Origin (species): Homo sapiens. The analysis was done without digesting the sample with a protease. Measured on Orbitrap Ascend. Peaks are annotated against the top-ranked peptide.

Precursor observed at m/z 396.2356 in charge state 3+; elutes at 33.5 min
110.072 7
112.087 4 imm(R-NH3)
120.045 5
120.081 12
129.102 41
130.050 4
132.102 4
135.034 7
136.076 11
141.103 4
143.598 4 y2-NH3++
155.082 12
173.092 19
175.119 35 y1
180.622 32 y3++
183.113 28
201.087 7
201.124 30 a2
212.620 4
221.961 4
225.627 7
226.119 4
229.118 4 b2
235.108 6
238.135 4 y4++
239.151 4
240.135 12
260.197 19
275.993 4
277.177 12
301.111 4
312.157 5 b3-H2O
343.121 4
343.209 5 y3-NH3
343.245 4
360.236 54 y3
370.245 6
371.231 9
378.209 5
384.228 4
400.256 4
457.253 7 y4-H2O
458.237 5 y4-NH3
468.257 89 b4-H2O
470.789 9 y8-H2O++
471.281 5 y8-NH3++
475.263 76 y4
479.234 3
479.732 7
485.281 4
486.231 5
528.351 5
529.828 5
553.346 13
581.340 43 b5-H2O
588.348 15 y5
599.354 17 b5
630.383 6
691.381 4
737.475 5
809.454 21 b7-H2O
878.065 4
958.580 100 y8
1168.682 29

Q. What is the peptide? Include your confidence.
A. EVTRILDGKR, very strong

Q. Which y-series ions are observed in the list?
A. y1, y3, y4, y5 and y8.

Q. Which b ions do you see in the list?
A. b2 and b5.